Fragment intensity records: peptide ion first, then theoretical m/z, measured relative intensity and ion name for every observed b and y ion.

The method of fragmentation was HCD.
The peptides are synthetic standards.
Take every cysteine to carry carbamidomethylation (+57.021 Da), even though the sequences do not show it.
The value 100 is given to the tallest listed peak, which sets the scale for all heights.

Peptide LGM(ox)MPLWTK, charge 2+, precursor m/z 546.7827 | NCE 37
mz 147.113 intens 23 y1+
mz 171.113 intens 22 b2+
mz 248.160 intens 32 y2+
mz 318.148 intens 36 b3+
mz 322.692 intens 4 y5++
mz 388.212 intens 1 y6++
mz 434.240 intens 51 y3+
mz 449.189 intens 1 b4+
mz 461.730 intens 1 y7++
mz 546.241 intens 4 b5+
mz 547.324 intens 11 y4+
mz 644.377 intens 100 y5+
mz 659.326 intens 1 b6+
mz 775.417 intens 38 y6+
mz 922.453 intens 6 y7+
mz 979.474 intens 25 y8+

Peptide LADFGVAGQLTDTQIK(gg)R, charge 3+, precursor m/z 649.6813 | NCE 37
mz 175.119 intens 35 y1+
mz 185.128 intens 47 b2+
mz 300.155 intens 51 b3+
mz 380.227 intens 1 y5++
mz 417.257 intens 38 y2+
mz 504.245 intens 8 b5+
mz 530.341 intens 35 y3+
mz 544.807 intens 1 y8++
mz 603.314 intens 12 b6+
mz 637.347 intens 2 y10++
mz 658.399 intens 27 y4+
mz 672.865 intens 2 y11++
mz 674.351 intens 4 b7+
mz 731.372 intens 1 b8+
mz 759.447 intens 83 y5+
mz 859.431 intens 3 b9+
mz 874.474 intens 68 y6+
mz 975.522 intens 100 y7+
mz 1088.606 intens 53 y8+
mz 1216.664 intens 8 y9+
mz 1273.686 intens 34 y10+
mz 1344.723 intens 30 y11+
mz 1443.791 intens 1 y12+
mz 1500.813 intens 2 y13+

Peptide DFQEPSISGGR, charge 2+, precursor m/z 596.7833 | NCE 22
mz 263.103 intens 11 b2+
mz 289.162 intens 5 y3+
mz 337.185 intens 3 y7++
mz 376.194 intens 10 y4+
mz 391.161 intens 21 b3+
mz 465.736 intens 25 y9++
mz 489.278 intens 2 y5+
mz 520.204 intens 40 b4+
mz 539.270 intens 3 y10++
mz 576.310 intens 3 y6+
mz 673.363 intens 100 y7+
mz 802.405 intens 31 y8+
mz 817.373 intens 2 b7+
mz 904.405 intens 2 b8+
mz 930.464 intens 9 y9+

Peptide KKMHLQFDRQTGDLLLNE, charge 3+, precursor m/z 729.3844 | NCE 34
mz 129.102 intens 20 b2++
mz 148.060 intens 27 y1+
mz 257.197 intens 7 b2+
mz 262.103 intens 44 y2+
mz 375.187 intens 5 y3+
mz 388.238 intens 5 b3+
mz 525.297 intens 7 b4+
mz 592.821 intens 2 b9++
mz 638.381 intens 7 b5+
mz 656.851 intens 4 b10++
mz 707.375 intens 2 b11++
mz 735.885 intens 2 b12++
mz 766.439 intens 2 b6+
mz 793.399 intens 100 b13++
mz 849.941 intens 73 b14++
mz 906.483 intens 51 b15++
mz 963.025 intens 12 b16++
mz 1020.046 intens 3 b17++
mz 1028.535 intens 3 b8+
mz 1029.526 intens 1 y17++

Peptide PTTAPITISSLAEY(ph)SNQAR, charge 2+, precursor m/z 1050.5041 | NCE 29
mz 175.119 intens 15 y1+
mz 199.108 intens 7 b2+
mz 300.155 intens 21 b3+
mz 371.193 intens 46 b4+
mz 468.245 intens 7 b5+
mz 488.258 intens 6 y4+
mz 575.290 intens 6 y5+
mz 581.329 intens 19 b6+
mz 682.377 intens 8 b7+
mz 795.461 intens 6 b8+
mz 865.411 intens 36 y15++
mz 900.930 intens 6 y16++
mz 947.362 intens 16 y7+
mz 1001.978 intens 5 y18++
mz 1018.399 intens 50 y8+
mz 1131.483 intens 21 y9+
mz 1218.515 intens 32 y10+
mz 1305.547 intens 100 y11+
mz 1418.631 intens 26 y12+
mz 1519.679 intens 48 y13+
mz 1632.763 intens 6 y14+
mz 1729.816 intens 94 y15+

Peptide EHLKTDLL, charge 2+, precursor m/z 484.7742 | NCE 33
mz 132.102 intens 89 y1+
mz 245.186 intens 33 y2+
mz 267.109 intens 100 b2+
mz 362.685 intens 23 b6++
mz 380.193 intens 52 b3+
mz 419.227 intens 20 b7++
mz 420.253 intens 41 y7++
mz 461.261 intens 6 y4+
mz 508.288 intens 7 b4+
mz 589.356 intens 36 y5+
mz 702.440 intens 48 y6+

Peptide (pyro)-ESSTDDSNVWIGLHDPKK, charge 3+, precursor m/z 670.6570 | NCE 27
mz 147.113 intens 11 y1+
mz 199.071 intens 5 b2+
mz 275.208 intens 4 y2+
mz 286.103 intens 9 b3+
mz 312.677 intens 3 y5++
mz 372.261 intens 64 y3+
mz 387.151 intens 9 b4+
mz 397.730 intens 10 y7++
mz 454.272 intens 8 y8++
mz 487.287 intens 5 y4+
mz 502.178 intens 6 b5+
mz 547.311 intens 18 y9++
mz 596.846 intens 6 y10++
mz 617.205 intens 3 b6+
mz 624.346 intens 8 y5+
mz 653.867 intens 12 y11++
mz 697.383 intens 42 y12++
mz 754.896 intens 72 y13++
mz 794.452 intens 30 y7+
mz 812.410 intens 100 y14++
mz 862.934 intens 23 y15++
mz 906.450 intens 8 y16++
mz 907.536 intens 14 y8+
mz 917.348 intens 10 b9+
mz 1093.615 intens 16 y9+

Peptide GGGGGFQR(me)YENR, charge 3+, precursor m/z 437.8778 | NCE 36
mz 115.050 intens 83 b2+
mz 172.072 intens 22 b3+
mz 175.119 intens 36 y1+
mz 229.093 intens 3 b4+
mz 289.162 intens 55 y2+
mz 376.196 intens 27 y5++
mz 418.204 intens 16 y3+
mz 440.225 intens 93 y6++
mz 513.759 intens 59 y7++
mz 542.270 intens 86 y8++
mz 570.781 intens 100 y9++
mz 581.268 intens 41 y4+
mz 599.292 intens 78 y10++

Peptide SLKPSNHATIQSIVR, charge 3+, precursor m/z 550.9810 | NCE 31
mz 175.119 intens 11 y1+
mz 201.123 intens 8 b2+
mz 257.155 intens 2 b5++
mz 274.187 intens 4 y2+
mz 382.706 intens 23 b7++
mz 387.271 intens 3 y3+
mz 418.225 intens 11 b8++
mz 468.749 intens 7 b9++
mz 474.303 intens 13 y4+
mz 512.799 intens 6 y9++
mz 513.303 intens 2 b5+
mz 525.291 intens 1 b10++
mz 569.820 intens 4 y10++
mz 589.320 intens 3 b11++
mz 602.362 intens 22 y5+
mz 613.336 intens 8 y11++
mz 627.346 intens 11 b6+
mz 661.862 intens 100 y12++
mz 715.446 intens 17 y6+
mz 725.910 intens 33 y13++
mz 764.405 intens 2 b7+
mz 816.494 intens 46 y7+
mz 887.531 intens 23 y8+
mz 1024.590 intens 4 y9+
mz 1138.633 intens 1 y10+

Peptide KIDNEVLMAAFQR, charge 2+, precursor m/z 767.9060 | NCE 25
mz 175.119 intens 40 y1+
mz 242.186 intens 20 b2+
mz 357.213 intens 40 b3+
mz 450.246 intens 20 y3+
mz 521.283 intens 40 y4+
mz 592.320 intens 40 y5+
mz 600.299 intens 40 b5+
mz 699.367 intens 40 b6+
mz 723.361 intens 80 y6+
mz 812.451 intens 20 b7+
mz 836.445 intens 100 y7+
mz 935.513 intens 80 y8+
mz 1064.556 intens 20 y9+
mz 1178.599 intens 40 y10+
mz 1293.626 intens 60 y11+
mz 1406.710 intens 20 y12+

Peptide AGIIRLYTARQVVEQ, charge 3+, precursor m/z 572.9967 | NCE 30
mz 129.066 intens 2 b2+
mz 147.076 intens 36 y1+
mz 242.150 intens 1 b3+
mz 276.119 intens 6 y2+
mz 375.187 intens 2 y3+
mz 511.335 intens 1 b5+
mz 558.338 intens 4 b10++
mz 622.367 intens 11 b11++
mz 671.901 intens 38 b12++
mz 721.436 intens 79 b13++
mz 738.420 intens 5 y12++
mz 785.957 intens 100 b14++
mz 787.482 intens 1 b7+
mz 794.962 intens 3 y13++
mz 823.473 intens 3 y14++

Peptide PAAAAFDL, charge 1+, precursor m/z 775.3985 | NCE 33
mz 169.097 intens 38 b2+
mz 240.134 intens 96 b3+
mz 247.129 intens 7 y2+
mz 311.171 intens 100 b4+
mz 382.208 intens 73 b5+
mz 394.197 intens 7 y3+
mz 465.234 intens 2 y4+
mz 529.277 intens 19 b6+
mz 536.271 intens 2 y5+
mz 607.309 intens 2 y6+
mz 644.304 intens 22 b7+

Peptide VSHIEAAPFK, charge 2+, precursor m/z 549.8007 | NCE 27
mz 147.113 intens 9 y1+
mz 187.108 intens 3 b2+
mz 294.181 intens 3 y2+
mz 324.167 intens 22 b3+
mz 391.234 intens 16 y3+
mz 403.214 intens 3 b8++
mz 437.251 intens 9 b4+
mz 456.751 intens 100 y8++
mz 462.271 intens 5 y4+
mz 500.267 intens 47 y9++
mz 533.308 intens 7 y5+
mz 566.293 intens 5 b5+
mz 637.330 intens 4 b6+
mz 662.351 intens 22 y6+
mz 708.367 intens 12 b7+
mz 775.435 intens 23 y7+
mz 912.494 intens 5 y8+
mz 952.489 intens 3 b9+
mz 999.526 intens 2 y9+